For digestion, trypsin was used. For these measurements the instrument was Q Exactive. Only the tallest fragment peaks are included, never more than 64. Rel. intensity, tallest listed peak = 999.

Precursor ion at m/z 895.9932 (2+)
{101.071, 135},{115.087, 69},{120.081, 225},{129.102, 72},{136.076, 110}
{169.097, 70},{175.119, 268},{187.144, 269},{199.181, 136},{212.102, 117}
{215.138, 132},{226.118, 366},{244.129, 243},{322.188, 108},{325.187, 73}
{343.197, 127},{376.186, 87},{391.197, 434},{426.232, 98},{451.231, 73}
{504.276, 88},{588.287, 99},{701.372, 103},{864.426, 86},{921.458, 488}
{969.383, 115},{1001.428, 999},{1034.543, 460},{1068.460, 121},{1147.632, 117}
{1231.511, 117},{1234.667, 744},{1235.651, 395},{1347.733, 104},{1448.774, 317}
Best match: TLQTISLLGYLHEFR (confident)
Molecular formula: C83H131N21O23
Theoretical neutral mass: 1789.9727 Da
Matched intensity: 55%
Bond coverage: 13 of 14
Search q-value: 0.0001
Neutral mass: 1789.972 Da
Order taken from the database: T1-L2
Interpreted peaks: 1234.667 -> y10; 921.458 -> y7; 1034.543 -> y8; 1448.774 -> y12; 187.144 -> a2; 175.119 -> y1; 120.081 -> immonium F; 101.071 -> immonium Q; 215.138 -> b2; 343.197 -> b3; 1147.632 -> y9; 136.076 -> immonium Y; 322.188 -> y2; 1347.733 -> y11; 701.372 -> y5; 588.287 -> y4; 426.232 -> b4-H2O; 864.426 -> y6; 451.231 -> y3; 325.187 -> b3-H2O